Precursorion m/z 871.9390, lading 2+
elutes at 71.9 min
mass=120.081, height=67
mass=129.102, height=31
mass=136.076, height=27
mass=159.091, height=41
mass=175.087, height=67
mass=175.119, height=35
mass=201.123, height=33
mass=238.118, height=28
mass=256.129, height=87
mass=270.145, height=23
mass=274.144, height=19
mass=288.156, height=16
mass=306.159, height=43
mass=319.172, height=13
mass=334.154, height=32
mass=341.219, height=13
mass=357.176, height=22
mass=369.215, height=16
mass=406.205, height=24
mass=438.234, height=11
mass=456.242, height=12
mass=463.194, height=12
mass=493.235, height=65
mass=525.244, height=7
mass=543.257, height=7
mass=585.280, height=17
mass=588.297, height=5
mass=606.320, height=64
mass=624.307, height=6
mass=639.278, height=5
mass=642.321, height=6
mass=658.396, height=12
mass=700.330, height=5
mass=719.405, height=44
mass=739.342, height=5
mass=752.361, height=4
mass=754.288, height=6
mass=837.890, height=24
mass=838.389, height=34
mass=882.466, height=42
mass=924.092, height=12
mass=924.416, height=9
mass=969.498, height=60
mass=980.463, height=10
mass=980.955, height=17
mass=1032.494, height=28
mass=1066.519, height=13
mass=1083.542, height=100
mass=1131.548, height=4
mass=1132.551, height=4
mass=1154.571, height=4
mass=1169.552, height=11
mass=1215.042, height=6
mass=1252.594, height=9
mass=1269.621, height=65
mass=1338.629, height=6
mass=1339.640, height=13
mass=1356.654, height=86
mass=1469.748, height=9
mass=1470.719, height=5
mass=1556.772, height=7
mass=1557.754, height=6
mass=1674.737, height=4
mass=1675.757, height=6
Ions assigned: 175.119 -> y1, 319.172 -> y3, 406.205 -> y4, 493.235 -> y5, 606.320 -> y6, 719.405 -> y7, 882.466 -> y8, 969.498 -> y9, 1083.542 -> y10, 1269.621 -> y11, 1356.654 -> y12, 1469.748 -> y13, 1556.772 -> y14, 1066.519 -> y10-NH3, 1252.594 -> y11-NH3, 1339.640 -> y12-NH3, 256.129 -> b3-H2O, 369.215 -> b4-H2O, 456.242 -> b5-H2O, 642.321 -> b6-H2O, 201.123 -> SL internal, 270.145 -> SSL-H2O internal, 288.156 -> SSL internal, 136.076 -> imm Y, 159.091 -> imm W
Interpretation: VSSLSWNSYILSSGSR (confidence 0.99)
Modified residues: none
Calculated monoisotopic mass: 1741.8635 Da
Precursor mass error: -0.0 ppm
Matched intensity: 60%
Protein match: Cell division cycle protein 20 homolog (Cdc20, Q9JJ66)
Location: 271-286
Species: Mus musculus
Measured neutral mass: 1741.863 Da
Stretches of unproven order: V1-S2, G14-S15

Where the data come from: Sample: Mus musculus. Recorded for this sample: material: nuclear extract; extract: GFP-trap immunoprecipitate. Digest: trypsin. The spectra come from Q Exactive HF-X, and fragmentation was by HCD.